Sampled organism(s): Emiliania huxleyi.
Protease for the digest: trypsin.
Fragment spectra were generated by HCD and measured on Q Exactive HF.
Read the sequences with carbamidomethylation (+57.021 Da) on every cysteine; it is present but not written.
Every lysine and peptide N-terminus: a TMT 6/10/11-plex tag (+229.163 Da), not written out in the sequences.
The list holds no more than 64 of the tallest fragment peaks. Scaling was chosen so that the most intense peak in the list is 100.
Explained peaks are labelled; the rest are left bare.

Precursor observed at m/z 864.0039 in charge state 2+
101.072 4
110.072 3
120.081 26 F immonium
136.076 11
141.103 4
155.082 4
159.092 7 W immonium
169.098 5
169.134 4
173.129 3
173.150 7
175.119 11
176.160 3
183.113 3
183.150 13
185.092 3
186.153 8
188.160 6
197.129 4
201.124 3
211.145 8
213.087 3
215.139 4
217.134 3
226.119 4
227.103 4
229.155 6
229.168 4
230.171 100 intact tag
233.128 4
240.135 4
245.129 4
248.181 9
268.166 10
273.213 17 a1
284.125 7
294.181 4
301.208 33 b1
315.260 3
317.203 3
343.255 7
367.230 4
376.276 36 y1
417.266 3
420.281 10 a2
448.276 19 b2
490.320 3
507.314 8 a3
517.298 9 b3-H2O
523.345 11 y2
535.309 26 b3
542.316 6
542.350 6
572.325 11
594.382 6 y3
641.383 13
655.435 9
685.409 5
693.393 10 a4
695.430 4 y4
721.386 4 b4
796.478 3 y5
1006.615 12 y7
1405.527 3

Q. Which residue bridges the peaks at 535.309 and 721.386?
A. Gap of 186.077 observed, consistent with residue mass 186.079 for tryptophan (W).

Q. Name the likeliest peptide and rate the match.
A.
#1 AFSWPLTTAFK (confidence 99%)

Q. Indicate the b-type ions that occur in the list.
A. b1, b2, b3 and b4.

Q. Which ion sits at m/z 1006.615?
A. Identity of m/z 1006.615: y7 - the last 7 residues (PLTTAFK), charge 1+.

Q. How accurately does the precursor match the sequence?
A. Referenced to the computed m/z of 864.0003, the error is +4.2 ppm.

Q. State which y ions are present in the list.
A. y1, y2, y3, y4, y5 and y7.